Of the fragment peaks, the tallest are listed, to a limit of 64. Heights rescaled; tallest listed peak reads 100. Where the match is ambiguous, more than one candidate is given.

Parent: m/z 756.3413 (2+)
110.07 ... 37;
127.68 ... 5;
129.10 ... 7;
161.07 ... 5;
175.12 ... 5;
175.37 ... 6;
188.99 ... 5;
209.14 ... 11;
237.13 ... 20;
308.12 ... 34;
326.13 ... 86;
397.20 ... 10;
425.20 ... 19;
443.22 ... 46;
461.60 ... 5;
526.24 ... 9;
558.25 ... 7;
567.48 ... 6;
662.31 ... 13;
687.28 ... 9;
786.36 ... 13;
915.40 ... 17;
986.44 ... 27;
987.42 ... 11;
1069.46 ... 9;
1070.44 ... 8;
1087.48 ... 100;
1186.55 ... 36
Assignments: y1 at 175.12, y3 at 443.22, y4 at 558.25, y5 at 687.28, y6 at 786.36, y7 at 915.40, y8 at 986.44, y9 at 1087.48, y10 at 1186.55, y11(2+) at 662.31, b3 at 326.13, b4 at 425.20, b5 at 526.24, b10 at 1069.46, y9-NH3 at 1070.44, b3-H2O at 308.12, a2 at 161.07, a4 at 397.20, internal HV-CO at 209.14, internal HV at 237.13, Imm-H at 110.07
Peptide call: GMHVTAEVEDHMR
Conf.: 99%
Other possibilities: n/a
Mods: none | Chemical formula: C61H98N20O21S2 | Error: +1.6 ppm | Matched intensity: 92% | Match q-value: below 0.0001 | From protein: Alanine--tRNA ligase (alaS, A0ABN3ZBS1) | Location: 547-559 | Protein's organism: Bacillus atrophaeus

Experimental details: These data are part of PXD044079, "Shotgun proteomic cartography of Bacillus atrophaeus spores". Organism: Bacillus atrophaeus ATCC 9372. Sample conditions: strain: ATCC 9372; material: spores; extract: SDS-PAGE single band, trypsin digest. Proteins were proteolysed with trypsin. The experiment used Q Exactive HF as its mass spectrometer.